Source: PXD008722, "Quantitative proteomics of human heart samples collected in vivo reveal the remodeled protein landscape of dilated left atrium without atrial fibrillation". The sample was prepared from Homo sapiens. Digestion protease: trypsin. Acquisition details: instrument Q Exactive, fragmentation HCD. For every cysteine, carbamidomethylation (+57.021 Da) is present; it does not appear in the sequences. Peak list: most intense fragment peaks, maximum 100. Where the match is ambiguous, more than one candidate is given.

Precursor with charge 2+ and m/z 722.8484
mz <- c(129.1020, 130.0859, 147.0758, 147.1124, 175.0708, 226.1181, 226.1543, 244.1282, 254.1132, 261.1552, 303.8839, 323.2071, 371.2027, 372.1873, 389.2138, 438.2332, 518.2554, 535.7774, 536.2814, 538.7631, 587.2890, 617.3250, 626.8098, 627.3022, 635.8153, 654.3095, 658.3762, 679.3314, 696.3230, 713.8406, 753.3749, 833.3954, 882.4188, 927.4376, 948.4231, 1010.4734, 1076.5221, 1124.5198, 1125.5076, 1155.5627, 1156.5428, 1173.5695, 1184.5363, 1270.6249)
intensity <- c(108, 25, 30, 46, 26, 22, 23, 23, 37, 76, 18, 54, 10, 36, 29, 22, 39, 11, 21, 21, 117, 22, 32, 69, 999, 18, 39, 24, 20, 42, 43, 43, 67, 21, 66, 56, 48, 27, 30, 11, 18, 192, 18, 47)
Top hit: SSPPKDSEVEQNK
Estimated probability: 99%
Modifications: none | Precursor mass error: -1.3 ppm | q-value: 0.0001 | Protein match: Dystrobrevin alpha (DTNA, Q9Y4J8) | Protein positions: 365-377 | Organism: Homo sapiens | Measured neutral mass: 1443.682 Da
Ions assigned: y1-H2O = 129.1020, y1-NH3 = 130.0859, a2 = 147.0758, y1 = 147.1124, b2 = 175.0708, internal-PK = 226.1543, a3 = 244.1282, b3-H2O = 254.1132, y2 = 261.1552, internal-PPK = 323.2071, y3-H2O = 371.2027, y3-NH3 = 372.1873, y3 = 389.2138, internal-PPKD = 438.2332, y4 = 518.2554, y9²⁺ = 538.7631, y10²⁺ = 587.2890, y5 = 617.3250, y11-H2O²⁺ = 626.8098, y11-NH3²⁺ = 627.3022, y11²⁺ = 635.8153, internal-PPKDSE = 654.3095, y12²⁺ = 679.3314, precursor-H2O²⁺ = 713.8406, y7 = 833.3954, b9 = 927.4376, y8 = 948.4231, y9 = 1076.5221, y10-H2O = 1155.5627, y10-NH3 = 1156.5428, y10 = 1173.5695, b11 = 1184.5363, y11 = 1270.6249